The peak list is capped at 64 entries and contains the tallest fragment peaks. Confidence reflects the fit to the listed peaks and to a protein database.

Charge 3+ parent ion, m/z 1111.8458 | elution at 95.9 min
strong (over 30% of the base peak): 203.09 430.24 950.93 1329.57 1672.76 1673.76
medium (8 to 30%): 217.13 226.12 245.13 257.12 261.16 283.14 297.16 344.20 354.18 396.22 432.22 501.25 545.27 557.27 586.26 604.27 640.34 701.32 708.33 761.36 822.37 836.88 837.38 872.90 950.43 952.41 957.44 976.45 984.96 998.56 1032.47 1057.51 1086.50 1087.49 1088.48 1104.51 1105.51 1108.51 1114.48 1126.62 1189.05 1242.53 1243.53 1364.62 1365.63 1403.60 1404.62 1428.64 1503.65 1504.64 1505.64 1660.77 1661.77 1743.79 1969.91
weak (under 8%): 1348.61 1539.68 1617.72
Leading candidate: QQPSYPQQFPYPQAPFVSQYENYDPASR at M+1 85%
Theoretical neutral mass: 3331.5211 Da
Protein match: Lysyl oxidase homolog 1 (LOXL1, Q08397)
Neutral mass: 3332.516 Da (M+1 peak)
Peaks accounted for:
217.13	FP-CO internal
226.12	QP internal
245.13	FP internal
257.12	b2
297.16	PQA internal
344.20	PFV internal
354.18	b3
430.24	y4
501.25	PQQF internal
545.27	y5
557.27	PYPQA internal
586.26	b5-H2O
604.27	b5
701.32	b6
708.33	y6
761.36	PQQFPY internal
822.37	y7
836.88	y14++
837.38	y14++ isotope
957.44	b8
976.45	y17-NH3++
984.96	y17++
1086.50	b9-H2O
1087.49	b9-NH3
1104.51	b9
1105.51	parent-H2O+++
1114.48	y9
1242.53	y10
1243.53	y10 isotope
1329.57	y11
1364.62	b11
1365.63	b11 isotope
1428.64	y12
1660.77	b14
1661.77	b14 isotope
1672.76	y14
1673.76	y14 isotope
1743.79	y15

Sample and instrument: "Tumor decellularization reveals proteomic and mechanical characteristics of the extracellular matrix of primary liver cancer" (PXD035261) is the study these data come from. Organism: Homo sapiens. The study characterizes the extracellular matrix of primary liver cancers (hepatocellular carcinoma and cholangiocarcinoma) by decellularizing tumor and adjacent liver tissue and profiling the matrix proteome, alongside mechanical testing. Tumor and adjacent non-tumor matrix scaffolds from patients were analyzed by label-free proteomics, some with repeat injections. The protein sample was treated with trypsin for digestion. MS/MS on Orbitrap Fusion Lumos, fragmentation by HCD.